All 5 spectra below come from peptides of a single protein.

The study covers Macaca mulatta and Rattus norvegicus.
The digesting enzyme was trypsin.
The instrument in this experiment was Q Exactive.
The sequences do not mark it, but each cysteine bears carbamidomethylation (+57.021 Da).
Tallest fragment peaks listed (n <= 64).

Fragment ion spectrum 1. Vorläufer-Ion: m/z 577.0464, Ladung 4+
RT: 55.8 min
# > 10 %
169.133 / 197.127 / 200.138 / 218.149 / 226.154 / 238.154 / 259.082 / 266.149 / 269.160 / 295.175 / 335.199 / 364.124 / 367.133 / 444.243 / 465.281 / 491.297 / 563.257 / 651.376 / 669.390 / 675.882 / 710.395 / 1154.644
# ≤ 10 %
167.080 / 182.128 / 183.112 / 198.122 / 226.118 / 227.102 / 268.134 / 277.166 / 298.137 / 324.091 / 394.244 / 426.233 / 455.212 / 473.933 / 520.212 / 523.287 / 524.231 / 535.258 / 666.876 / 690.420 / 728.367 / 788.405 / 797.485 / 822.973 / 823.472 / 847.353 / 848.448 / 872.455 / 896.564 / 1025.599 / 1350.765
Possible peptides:
#1 AKS(+79.97)PVPKS(+79.97)PVEEVKPKPEAK 0.99
Ions assigned:
  169.133 int. PV-CO
  182.128 b2-H2O
  183.112 b2-NH3
  197.127 int. PV
  200.138 b2
  218.149 y2
  226.154 int. PK
  227.102 int. PE
  269.160 b3-H3PO4
  298.137 int. PEA
  335.199 y6(2+)
  364.124 int. S(+79.97)PV
  367.133 b3
  426.233 y4-H2O
  444.243 y4
  455.212 int. PVEE
  465.281 b5-H3PO4
  523.287 int. PKPEA
  535.258 a5
  563.257 b5
  651.376 y6-H2O
  666.876 y12-H2O(2+)
  669.390 y6
  675.882 y12(2+)
  690.420 b7-H3PO4
  710.395 y13-H3PO4(2+)
  788.405 b7
  797.485 y7
  822.973 y15-H3PO4(2+)
  823.472 y15-H3PO4(2+)+i
  1025.599 y9
  1154.644 y10
  1350.765 y12

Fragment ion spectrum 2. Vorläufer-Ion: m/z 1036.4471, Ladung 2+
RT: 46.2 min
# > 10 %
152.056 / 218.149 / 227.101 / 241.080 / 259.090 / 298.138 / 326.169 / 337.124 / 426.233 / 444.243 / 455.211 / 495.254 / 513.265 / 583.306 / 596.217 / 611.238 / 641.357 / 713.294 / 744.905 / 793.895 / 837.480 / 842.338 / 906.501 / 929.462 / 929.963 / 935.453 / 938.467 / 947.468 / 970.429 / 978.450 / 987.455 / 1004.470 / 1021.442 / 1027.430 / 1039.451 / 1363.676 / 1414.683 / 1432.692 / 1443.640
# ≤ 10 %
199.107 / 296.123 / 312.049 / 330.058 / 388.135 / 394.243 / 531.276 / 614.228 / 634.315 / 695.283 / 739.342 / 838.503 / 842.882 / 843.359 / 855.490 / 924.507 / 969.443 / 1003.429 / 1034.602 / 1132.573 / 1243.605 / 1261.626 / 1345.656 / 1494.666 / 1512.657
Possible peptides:
#1 EEEPEVEKS(+79.97)PVKS(+79.97)PEAK 0.99
Ions assigned:
  199.107 int. EP-CO
  218.149 y2
  227.101 int. EP
  241.080 b2-H2O
  259.090 b2
  298.138 int. PEA
  326.169 int. PEV
  388.135 b3
  426.233 y4-H2O
  444.243 y4
  455.211 int. EPEV
  513.265 y5-H3PO4
  583.306 int. PEVEK
  596.217 b5-H2O
  611.238 y5
  614.228 b5
  641.357 y6-H3PO4
  695.283 b6-H2O
  713.294 b6
  739.342 y6
  793.895 y14-H3PO4(2+)
  837.480 y8-H3PO4
  842.338 b7
  842.882 y14(2+)
  935.453 y8
  970.429 b8
  987.455 prec-H3PO4(2+)
  1004.470 y9-H3PO4
  1027.430 prec-H2O(2+)
  1039.451 b9-H3PO4
  1132.573 y10-H3PO4
  1261.626 y11-H3PO4
  1363.676 b12-H3PO4
  1443.640 b12-H2O

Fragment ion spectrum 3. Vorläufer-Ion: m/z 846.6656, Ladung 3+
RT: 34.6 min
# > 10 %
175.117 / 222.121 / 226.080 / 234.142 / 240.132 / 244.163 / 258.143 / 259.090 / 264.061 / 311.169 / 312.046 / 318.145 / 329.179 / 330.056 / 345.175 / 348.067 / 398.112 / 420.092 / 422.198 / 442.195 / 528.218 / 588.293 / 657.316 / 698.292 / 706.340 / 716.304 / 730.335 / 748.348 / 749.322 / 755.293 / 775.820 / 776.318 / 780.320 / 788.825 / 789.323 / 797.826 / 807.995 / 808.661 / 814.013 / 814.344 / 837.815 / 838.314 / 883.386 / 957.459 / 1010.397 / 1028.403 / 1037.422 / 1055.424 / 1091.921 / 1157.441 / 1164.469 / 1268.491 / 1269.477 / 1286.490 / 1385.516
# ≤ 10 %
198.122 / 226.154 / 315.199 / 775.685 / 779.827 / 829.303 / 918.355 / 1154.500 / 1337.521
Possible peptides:
#1 EKAEEEGGS(+79.97)EEEVGDKS(+79.97)PQESK 0.99
Ions assigned:
  234.142 y2
  240.132 b2-H2O
  258.143 b2
  259.090 int. EE
  311.169 b3-H2O
  329.179 b3
  345.175 y3-H2O
  442.195 y7(2+)
  528.218 y9(2+)
  588.293 y5
  657.316 y6-H3PO4
  698.292 b6-H2O
  716.304 b6
  755.293 y6
  883.386 y7
  957.459 y9-H3PO4
  1028.403 b10-H3PO4
  1037.422 y9-H2O
  1055.424 y9
  1091.921 y20-H3PO4(2+)
  1154.500 y10
  1157.441 b11-H3PO4
  1269.477 prec(2+)
  1286.490 b12-H3PO4

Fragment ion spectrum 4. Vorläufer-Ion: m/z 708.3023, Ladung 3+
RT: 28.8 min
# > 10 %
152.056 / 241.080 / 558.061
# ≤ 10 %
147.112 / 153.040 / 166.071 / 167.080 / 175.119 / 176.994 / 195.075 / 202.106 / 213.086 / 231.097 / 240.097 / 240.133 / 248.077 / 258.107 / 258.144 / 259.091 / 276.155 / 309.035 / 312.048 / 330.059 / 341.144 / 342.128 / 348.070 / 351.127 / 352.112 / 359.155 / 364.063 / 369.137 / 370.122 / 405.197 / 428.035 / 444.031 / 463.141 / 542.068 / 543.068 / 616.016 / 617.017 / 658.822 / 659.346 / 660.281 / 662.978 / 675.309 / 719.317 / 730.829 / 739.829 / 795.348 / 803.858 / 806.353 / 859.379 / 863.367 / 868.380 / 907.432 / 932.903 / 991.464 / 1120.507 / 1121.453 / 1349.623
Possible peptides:
#1 EEEEQETQEKGSGQEEEK 0.99
Ions assigned:
  147.112 y1
  231.097 a2
  241.080 b2-H2O
  258.144 y2-H2O
  259.091 b2
  276.155 y2
  341.144 int. QET-H2O
  359.155 int. QET
  370.122 b3-H2O
  405.197 y3
  675.309 y12(2+)
  719.317 y6
  730.829 y13-H2O(2+)
  739.829 y13(2+)
  803.858 y14(2+)
  806.353 y7
  859.379 y15-H2O(2+)
  863.367 y8
  868.380 y15(2+)
  932.903 y16(2+)
  991.464 y9
  1120.507 y10
  1349.623 y12

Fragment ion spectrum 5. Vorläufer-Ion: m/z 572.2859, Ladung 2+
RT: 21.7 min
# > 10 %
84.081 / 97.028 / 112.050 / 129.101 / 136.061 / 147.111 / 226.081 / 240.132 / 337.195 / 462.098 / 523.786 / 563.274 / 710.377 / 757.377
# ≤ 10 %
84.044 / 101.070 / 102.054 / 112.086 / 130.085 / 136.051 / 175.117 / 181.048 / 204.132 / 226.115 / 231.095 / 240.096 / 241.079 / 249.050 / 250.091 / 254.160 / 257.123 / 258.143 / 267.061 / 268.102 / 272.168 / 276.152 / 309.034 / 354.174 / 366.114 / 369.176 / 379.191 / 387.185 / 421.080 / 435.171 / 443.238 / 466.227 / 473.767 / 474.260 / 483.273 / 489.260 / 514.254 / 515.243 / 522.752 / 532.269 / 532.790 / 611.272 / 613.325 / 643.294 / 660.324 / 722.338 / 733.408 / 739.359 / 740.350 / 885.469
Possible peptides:
#1 EEKPQQQEK 0.99
Ions assigned:
  84.044 imm E-H2O
  84.081 imm K-NH3
  101.070 imm Q
  102.054 a1
  129.101 y1-H2O
  130.085 y1-NH3
  147.111 y1
  231.095 a2
  241.079 b2-H2O
  258.143 y2-H2O
  276.152 y2
  354.174 int. PQQ
  369.176 b3-H2O
  379.191 y6(2+)
  387.185 b3
  443.238 y7(2+)
  466.227 b4-H2O
  514.254 y4-H2O
  515.243 y4-NH3
  532.269 y4
  563.274 prec-H2O(2+)
  611.272 int. PQQQE
  643.294 y5-NH3
  660.324 y5
  722.338 b6-H2O
  739.359 y6-H2O
  740.350 b6
  757.377 y6
  885.469 y7

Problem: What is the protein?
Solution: Neurofilament medium polypeptide (Nefm, P12839, Rattus norvegicus).

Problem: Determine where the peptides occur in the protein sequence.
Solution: EEEPEVEKSPVKSPEAK (495-511), AKSPVPKSPVEEVKPKPEAK (602-621), EEKPQQQEK (694-702), EKAEEEGGSEEEVGDKSPQESK (705-726), EEEEQETQEKGSGQEEEK (740-757).

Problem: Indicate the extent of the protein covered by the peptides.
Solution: 86 of its 846 residues (10%).